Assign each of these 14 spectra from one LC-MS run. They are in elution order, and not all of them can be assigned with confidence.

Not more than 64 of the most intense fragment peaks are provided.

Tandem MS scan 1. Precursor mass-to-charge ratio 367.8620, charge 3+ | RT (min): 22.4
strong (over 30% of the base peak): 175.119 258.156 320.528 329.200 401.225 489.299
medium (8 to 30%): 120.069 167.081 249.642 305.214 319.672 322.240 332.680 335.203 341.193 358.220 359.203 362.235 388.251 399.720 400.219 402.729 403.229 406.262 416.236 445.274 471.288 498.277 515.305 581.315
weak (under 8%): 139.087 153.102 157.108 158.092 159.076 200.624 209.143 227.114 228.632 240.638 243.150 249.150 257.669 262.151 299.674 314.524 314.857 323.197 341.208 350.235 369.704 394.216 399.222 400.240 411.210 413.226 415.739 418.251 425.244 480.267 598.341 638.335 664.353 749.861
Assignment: none found
Observed mass: 1100.564 Da

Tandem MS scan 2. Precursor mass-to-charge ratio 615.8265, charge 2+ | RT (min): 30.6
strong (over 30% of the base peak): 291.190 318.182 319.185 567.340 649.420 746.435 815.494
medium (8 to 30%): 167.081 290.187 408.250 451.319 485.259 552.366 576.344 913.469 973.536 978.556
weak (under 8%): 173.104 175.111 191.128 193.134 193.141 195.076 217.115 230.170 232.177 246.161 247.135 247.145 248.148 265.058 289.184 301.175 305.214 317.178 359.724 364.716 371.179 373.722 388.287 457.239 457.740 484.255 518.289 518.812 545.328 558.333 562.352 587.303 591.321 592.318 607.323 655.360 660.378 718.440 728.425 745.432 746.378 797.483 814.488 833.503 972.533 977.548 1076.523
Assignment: unknown
Observed mass: 1229.638 Da

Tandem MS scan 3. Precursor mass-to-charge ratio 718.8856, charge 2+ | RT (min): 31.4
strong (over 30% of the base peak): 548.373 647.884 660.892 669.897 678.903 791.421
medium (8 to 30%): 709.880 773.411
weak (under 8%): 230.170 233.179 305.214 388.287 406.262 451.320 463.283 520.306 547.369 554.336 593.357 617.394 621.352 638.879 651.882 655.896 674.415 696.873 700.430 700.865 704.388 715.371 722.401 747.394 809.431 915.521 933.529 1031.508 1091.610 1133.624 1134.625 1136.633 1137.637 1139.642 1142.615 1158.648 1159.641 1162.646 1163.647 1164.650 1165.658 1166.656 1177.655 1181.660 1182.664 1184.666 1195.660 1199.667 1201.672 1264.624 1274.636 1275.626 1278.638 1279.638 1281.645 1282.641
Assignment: (tmtpro)-TGGTTS(ph)PK(tmtpro)
Reliability: 99%
Alternatives: none close
Backbone bonds with an ion: 7 of 7
Protein: Protein bassoon (BSN, Q9UPA5)
Location: 432-439
Protein's organism: Homo sapiens
Observed mass: 1435.757 Da
Peaks accounted for: 669.897 parent-H3PO4++ | 548.373 y2 | 791.421 b6-H3PO4 | 709.880 parent-H2O++ | 406.262 b1 | 621.352 b4 | 451.320 y1 | 305.214 tag ion | 722.401 b5 | 617.394 y3-H3PO4 | 463.283 b2 | 520.306 b3 | 704.388 b5-H2O | 933.529 y7-H3PO4 | 593.357 a4 | 1031.508 y7 | 715.371 y3

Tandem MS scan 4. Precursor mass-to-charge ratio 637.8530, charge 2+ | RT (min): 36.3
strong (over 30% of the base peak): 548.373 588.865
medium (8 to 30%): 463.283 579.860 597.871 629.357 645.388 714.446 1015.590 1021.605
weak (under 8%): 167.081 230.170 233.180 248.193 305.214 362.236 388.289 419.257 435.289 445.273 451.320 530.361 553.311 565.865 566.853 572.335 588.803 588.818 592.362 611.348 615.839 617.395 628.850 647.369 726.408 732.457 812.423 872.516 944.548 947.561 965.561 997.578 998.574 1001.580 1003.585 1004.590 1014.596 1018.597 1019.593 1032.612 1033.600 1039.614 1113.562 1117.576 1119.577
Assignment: no reliable match
Observed mass: 1273.691 Da

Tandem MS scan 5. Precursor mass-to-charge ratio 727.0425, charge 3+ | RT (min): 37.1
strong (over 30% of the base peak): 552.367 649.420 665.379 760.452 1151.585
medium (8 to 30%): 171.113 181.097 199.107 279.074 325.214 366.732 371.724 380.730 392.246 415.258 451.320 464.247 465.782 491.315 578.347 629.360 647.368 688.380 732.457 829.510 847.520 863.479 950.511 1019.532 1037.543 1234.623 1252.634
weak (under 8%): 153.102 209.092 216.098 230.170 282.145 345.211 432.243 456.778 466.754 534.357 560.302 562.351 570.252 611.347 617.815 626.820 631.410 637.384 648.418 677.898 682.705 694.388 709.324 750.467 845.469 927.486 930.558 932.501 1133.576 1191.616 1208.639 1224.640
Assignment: (tmtpro)-SVSSPTSSNTPT(ph)PTK(tmtpro)
Reliability: 99%
Alternatives: none close
Backbone bonds with an ion: 12 of 14
Protein: Cytospin-B (SPECC1, Q5M775)
Location: 131-145
Protein's organism: Homo sapiens
Observed mass: 2178.106 Da
Peaks accounted for: 649.420 y3 | 665.379 b4 | 1151.585 b9 | 552.367 y2 | 451.320 y1 | 325.214 y3++ | 1252.634 b10 | 1234.623 b10-H2O | 863.479 b6 | 464.247 y5++ | 181.097 internal-PT-H2O | 578.347 b3 | 415.258 y5-H3PO4++ | 647.368 b4-H2O | 491.315 b2 | 279.074 internal-PT(ph) | 950.511 b7 | 829.510 y5-H3PO4 | 171.113 internal-PT-CO | 465.782 y6-H3PO4++ | 1037.543 b8 | 199.107 internal-PT | 366.732 y4-H3PO4++ | 732.457 y4-H3PO4 | 392.246 b1 | 1019.532 b8-H2O | 932.501 b7-H2O | 1224.640 a10 | 1133.576 b9-H2O | 637.384 a4 | 927.486 y5 | 216.098 internal-NT | 631.410 y3-H2O | 930.558 y6-H3PO4 | 845.469 b6-H2O | 534.357 y2-H2O | 694.388 parent-H3PO4+++

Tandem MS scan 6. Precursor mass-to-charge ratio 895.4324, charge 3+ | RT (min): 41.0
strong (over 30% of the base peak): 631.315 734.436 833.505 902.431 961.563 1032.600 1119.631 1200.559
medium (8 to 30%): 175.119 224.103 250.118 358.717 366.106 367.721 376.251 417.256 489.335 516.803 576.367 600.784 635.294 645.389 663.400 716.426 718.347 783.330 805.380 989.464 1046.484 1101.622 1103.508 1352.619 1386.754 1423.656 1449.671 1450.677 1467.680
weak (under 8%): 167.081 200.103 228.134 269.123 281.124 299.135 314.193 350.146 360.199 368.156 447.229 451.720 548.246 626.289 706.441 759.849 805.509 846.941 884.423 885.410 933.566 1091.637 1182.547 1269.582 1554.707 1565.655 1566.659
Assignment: (tmtpro)-ALSSAVQASPTS(ph)PGGSPSSPSSGQR
Reliability: 98%
Alternatives: none close
Backbone bonds with an ion: 20 of 24
Protein: Histone-lysine N-methyltransferase 2A (KMT2A, Q03164)
Location: 3500-3524
Protein's organism: Homo sapiens
Observed mass: 2683.275 Da
Peaks accounted for: 902.431 y9 | 734.436 b5 | 833.505 b6 | 1119.631 b9 | 631.315 y6 | 1200.559 y13 | 1032.600 b8 | 961.563 b7 | 635.294 y14-H3PO4++ | 1046.484 y11 | 663.400 b4 | 989.464 y10 | 600.784 y13++ | 718.347 y7 | 489.335 b2 | 645.389 b4-H2O | 376.251 b1 | 1103.508 y12 | 716.426 b5-H2O | 576.367 b3 | 1101.622 b9-H2O | 175.119 y1 | 805.380 y8 | 783.330 y16++ | 366.106 internal-PTS(ph) | 1386.754 b12-H3PO4 | 360.199 y3 | 299.135 internal-PGGS | 1269.582 y14-H3PO4 | 706.441 a5 | 228.134 internal-VQ | 200.103 internal-QA | 1566.659 y16 isotope | 1091.637 a9 | 1182.547 y13-H2O | 447.229 y4 | 1565.655 y16 | 451.720 y9++ | 805.509 a6 | 1554.707 y17-H3PO4 | 885.410 y9-NH3 | 884.423 y9-H2O | 933.566 a7

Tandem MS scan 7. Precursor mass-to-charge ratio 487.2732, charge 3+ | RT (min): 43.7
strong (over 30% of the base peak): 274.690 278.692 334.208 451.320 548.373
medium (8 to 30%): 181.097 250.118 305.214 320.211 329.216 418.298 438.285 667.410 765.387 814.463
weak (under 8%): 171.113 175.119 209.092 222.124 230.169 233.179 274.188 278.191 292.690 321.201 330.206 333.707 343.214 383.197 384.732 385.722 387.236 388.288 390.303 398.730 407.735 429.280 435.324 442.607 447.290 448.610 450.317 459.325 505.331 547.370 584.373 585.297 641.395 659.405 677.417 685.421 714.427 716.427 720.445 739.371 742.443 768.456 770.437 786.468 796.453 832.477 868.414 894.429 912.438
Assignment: (tmtpro)-LS(ph)PTEPK(tmtpro)
Reliability: 99%
Alternatives: none close
Backbone bonds with an ion: 5 of 6
Protein: Secretory carrier-associated membrane protein 3 (SCAMP3, O14828)
Location: 75-81
Protein's organism: Homo sapiens
Observed mass: 1458.798 Da
Peaks accounted for: 548.373 y2 | 274.690 y2++ | 451.320 y1 | 418.298 b1 | 765.387 b4-H2O | 814.463 b5-H3PO4 | 305.214 tag ion | 685.421 b4-H3PO4 | 659.405 y3-H2O | 390.303 a1 | 894.429 b5-H2O | 584.373 b3-H3PO4 | 677.417 y3 | 912.438 b5 | 585.297 b2 | 330.206 y3-H2O++

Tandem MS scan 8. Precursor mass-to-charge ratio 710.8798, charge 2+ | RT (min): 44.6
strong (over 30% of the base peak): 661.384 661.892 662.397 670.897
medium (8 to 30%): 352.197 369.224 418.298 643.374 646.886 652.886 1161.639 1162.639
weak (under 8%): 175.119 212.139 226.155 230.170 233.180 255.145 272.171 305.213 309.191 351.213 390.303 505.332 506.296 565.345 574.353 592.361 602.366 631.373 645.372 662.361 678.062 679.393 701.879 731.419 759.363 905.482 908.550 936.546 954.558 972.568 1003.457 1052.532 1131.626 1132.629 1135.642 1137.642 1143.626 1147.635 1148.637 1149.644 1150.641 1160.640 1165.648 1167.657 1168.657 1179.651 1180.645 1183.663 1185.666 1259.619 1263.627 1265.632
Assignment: (tmtpro)-LSSS(ph)PPVPPR
Reliability: 99%
Alternatives: none close
Backbone bonds with an ion: 8 of 9
Protein: GRB2-associated and regulator of MAPK protein 2 (GAREM2, Q75VX8)
Location: 500-509
Protein's organism: Homo sapiens
Observed mass: 1419.745 Da
Peaks accounted for: 662.397 y6 | 661.892 parent-H3PO4++ | 661.384 b4-H3PO4 | 369.224 y3 | 352.197 y3-NH3 | 418.298 b1 | 505.332 b2 | 175.119 y1 | 1052.532 b7 | 390.303 a1 | 905.482 y9-H3PO4 | 701.879 parent-H2O++ | 645.372 y6-NH3 | 305.213 tag ion | 1003.457 y9 | 954.558 b7-H3PO4 | 255.145 y2-NH3 | 592.361 b3 | 351.213 y3-H2O | 565.345 y5 | 731.419 y7-H3PO4 | 574.353 b3-H2O | 272.171 y2 | 759.363 b4

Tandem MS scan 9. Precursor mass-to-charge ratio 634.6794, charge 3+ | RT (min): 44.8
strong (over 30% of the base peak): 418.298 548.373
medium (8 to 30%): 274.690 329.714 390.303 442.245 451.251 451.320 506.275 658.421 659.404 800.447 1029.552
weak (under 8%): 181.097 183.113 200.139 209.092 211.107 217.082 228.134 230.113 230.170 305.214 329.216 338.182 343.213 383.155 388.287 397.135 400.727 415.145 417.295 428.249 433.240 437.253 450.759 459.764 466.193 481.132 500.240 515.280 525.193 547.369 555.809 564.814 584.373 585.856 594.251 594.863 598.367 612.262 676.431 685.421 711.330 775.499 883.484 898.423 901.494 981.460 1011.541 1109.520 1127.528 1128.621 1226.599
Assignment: (tmtpro)-IPS(ph)TDTQVQPK(tmtpro)
Reliability: 70%
Alternatives: (tmtpro)-IPST(ph)DTQVQPK(tmtpro) [30%]
Protein: Cip1-interacting zinc finger protein (CIZ1, Q9ULV3)
Location: 330-340
Protein's organism: Homo sapiens
Observed mass: 1901.016 Da
Peaks accounted for under the best match: 548.373 y2 | 418.298 b1 | 451.320 y1 | 659.404 y3-NH3 | 800.447 b5-H3PO4 | 274.690 y2++ | 658.421 y3-H2O | 1029.552 b7-H3PO4 | 390.303 a1 | 230.113 internal-TQ | 676.431 y3 | 901.494 b6-H3PO4 | 305.214 tag ion | 775.499 y4 | 228.134 internal-QV | 685.421 b4-H3PO4 | 981.460 b6-H2O | 898.423 b5 | 1128.621 b8-H3PO4 | 1109.520 b7-H2O | 1127.528 b7 | 584.373 b3-H3PO4 | 217.082 internal-TD | 200.139 internal-QV-CO | 481.132 internal-PS(ph)TD | 1226.599 b8

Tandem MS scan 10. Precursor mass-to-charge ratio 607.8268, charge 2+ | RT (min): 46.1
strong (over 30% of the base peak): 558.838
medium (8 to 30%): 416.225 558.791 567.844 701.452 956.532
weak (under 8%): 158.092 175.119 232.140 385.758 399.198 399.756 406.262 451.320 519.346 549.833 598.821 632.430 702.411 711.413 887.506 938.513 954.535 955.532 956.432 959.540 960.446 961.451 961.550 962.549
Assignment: (tmtpro)-TLLS(ph)PSGR
Reliability: 99%
Alternatives: none close
Backbone bonds with an ion: 6 of 7
Protein: Cyclin-dependent kinase-like 5 (CDKL5, O76039)
Location: 540-547
Protein's organism: Homo sapiens
Observed mass: 1213.639 Da
Peaks accounted for: 558.838 parent-H3PO4++ | 416.225 y4 | 701.452 b4-H3PO4 | 175.119 y1 | 519.346 b2 | 406.262 b1 | 232.140 y2 | 632.430 b3 | 598.821 parent-H2O++ | 711.413 y7-H3PO4 | 158.092 y1-NH3 | 399.198 y4-NH3

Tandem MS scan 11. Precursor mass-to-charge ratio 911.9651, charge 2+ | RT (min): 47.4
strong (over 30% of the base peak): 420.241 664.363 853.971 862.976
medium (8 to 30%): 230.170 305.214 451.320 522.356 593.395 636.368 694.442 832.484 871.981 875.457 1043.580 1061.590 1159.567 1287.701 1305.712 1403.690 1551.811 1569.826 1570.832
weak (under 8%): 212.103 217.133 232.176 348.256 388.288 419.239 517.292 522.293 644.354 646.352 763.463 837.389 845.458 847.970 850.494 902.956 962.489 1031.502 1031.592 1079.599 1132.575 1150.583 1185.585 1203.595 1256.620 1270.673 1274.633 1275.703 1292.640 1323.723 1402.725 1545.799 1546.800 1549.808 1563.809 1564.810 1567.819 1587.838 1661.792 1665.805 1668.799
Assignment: (tmtpro)-DPFPNSS(ph)TAAK(tmtpro)
Reliability: 98%
Alternatives: none close
Backbone bonds with an ion: 9 of 10
Protein: Disintegrin and metalloproteinase domain-containing protein 17 (ADAM17, P78536)
Location: 780-790
Protein's organism: Homo sapiens
Observed mass: 1821.916 Da
Peaks accounted for: 420.241 b1 | 862.976 parent-H3PO4++ | 664.363 b3 | 1305.712 y10-H3PO4 | 1061.590 y8-H3PO4 | 451.320 y1 | 522.356 y2 | 1403.690 y10 | 694.442 y4 | 636.368 a3 | 1159.567 y8 | 875.457 b5 | 305.214 tag ion | 593.395 y3 | 850.494 y6-H3PO4 | 763.463 y5-H3PO4 | 1031.502 b7-H3PO4 | 517.292 b2 | 212.103 internal-PN | 1203.595 b9-H3PO4 | 1274.633 b10-H3PO4 | 962.489 b6 | 902.956 parent-H2O++ | 646.352 b3-H2O

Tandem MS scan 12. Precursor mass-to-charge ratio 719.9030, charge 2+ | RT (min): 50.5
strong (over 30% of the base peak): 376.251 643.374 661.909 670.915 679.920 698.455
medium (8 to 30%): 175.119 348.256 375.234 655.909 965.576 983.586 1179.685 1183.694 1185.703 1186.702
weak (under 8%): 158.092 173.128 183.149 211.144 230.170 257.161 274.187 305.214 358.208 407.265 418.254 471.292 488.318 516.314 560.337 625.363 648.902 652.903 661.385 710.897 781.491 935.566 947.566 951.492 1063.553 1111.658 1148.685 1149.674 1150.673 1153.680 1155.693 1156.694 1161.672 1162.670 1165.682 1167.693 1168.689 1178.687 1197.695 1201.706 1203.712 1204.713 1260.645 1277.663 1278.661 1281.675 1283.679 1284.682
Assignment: (tmtpro)-APST(ph)PLLTVR
Reliability: 99%
Alternatives: none close
Backbone bonds with an ion: 7 of 9
Protein: Eukaryotic translation initiation factor 2A (EIF2A, Q9BY44)
Location: 2-11
Protein's organism: Homo sapiens
Observed mass: 1437.791 Da
Peaks accounted for: 670.915 parent-H3PO4++ | 698.455 y6 | 376.251 b1 | 643.374 b4-H3PO4 | 965.576 y9-H3PO4 | 175.119 y1 | 375.234 y3 | 348.256 a1 | 1063.553 y9 | 710.897 parent-H2O++ | 488.318 y4 | 305.214 tag ion | 274.187 y2 | 781.491 y7-H3PO4 | 560.337 b3 | 257.161 y2-NH3 | 211.144 internal-PL | 183.149 internal-PL-CO | 158.092 y1-NH3 | 358.208 y3-NH3 | 951.492 b6 | 471.292 y4-NH3

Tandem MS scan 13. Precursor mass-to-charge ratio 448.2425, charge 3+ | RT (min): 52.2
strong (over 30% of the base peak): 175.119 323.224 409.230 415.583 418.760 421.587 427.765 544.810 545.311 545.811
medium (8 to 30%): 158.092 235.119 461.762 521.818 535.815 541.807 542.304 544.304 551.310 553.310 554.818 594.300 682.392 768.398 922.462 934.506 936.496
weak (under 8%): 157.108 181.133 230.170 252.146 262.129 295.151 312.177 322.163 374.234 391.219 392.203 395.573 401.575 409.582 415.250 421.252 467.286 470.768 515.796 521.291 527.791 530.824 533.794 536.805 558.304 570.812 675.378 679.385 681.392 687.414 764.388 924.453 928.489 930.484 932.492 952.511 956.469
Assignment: no peptide assigned
Observed mass: 1341.706 Da

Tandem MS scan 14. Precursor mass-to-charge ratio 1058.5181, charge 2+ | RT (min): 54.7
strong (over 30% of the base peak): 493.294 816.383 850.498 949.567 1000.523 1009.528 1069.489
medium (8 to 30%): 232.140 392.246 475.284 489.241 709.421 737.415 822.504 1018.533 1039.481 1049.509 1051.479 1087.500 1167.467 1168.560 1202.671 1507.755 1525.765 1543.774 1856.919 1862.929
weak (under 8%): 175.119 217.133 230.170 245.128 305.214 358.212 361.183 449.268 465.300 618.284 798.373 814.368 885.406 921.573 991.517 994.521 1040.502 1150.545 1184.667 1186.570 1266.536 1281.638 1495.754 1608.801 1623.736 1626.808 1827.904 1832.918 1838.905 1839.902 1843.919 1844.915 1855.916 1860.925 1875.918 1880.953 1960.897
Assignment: (tmtpro)-STPFIVPSS(ph)PTEQEGR
Reliability: 98%
Alternatives: none close
Backbone bonds with an ion: 11 of 15
Protein: TP53-binding protein 1 (TP53BP1, Q12888)
Location: 372-387
Protein's organism: Homo sapiens
Observed mass: 2115.022 Da
Peaks accounted for: 1009.528 parent-H3PO4++ | 816.383 y7 | 949.567 b6 | 850.498 b5 | 1069.489 y10-H3PO4 | 493.294 b2 | 1525.765 y14-H3PO4 | 737.415 b4 | 392.246 b1 | 1167.467 y10 | 822.504 a5 | 1202.671 b9-H3PO4 | 1168.560 y11-H3PO4 | 232.140 y2 | 489.241 y4 | 709.421 a4 | 475.284 b2-H2O | 1049.509 parent-H2O++ | 1281.638 y12-H3PO4 | 1626.808 y15-H3PO4 | 465.300 a2 | 618.284 y5 | 1623.736 y14 | 1266.536 y11 | 885.406 y8-H3PO4 | 245.128 internal-PF | 798.373 y7-H2O | 361.183 y3 | 175.119 y1 | 921.573 a6 | 358.212 internal-PFI | 305.214 tag ion | 217.133 internal-PF-CO

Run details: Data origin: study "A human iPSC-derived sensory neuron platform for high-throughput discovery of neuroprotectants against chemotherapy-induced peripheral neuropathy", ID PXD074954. The biological material was derived from Homo sapiens. The study builds a human iPSC-derived sensory neuron model of paclitaxel-induced axon degeneration and screens kinase inhibitors for neuroprotection, identifying STE20 kinases (MAP4K4, MINK1, TNIK) as targets. This dataset holds the 24 high-pH reversed-phase fractions of one TMTpro 18plex phosphoproteome multiplex, in which the compared conditions are mixed within each run. Proteolysis was carried out with trypsin. Acquired on Orbitrap Ascend with HCD.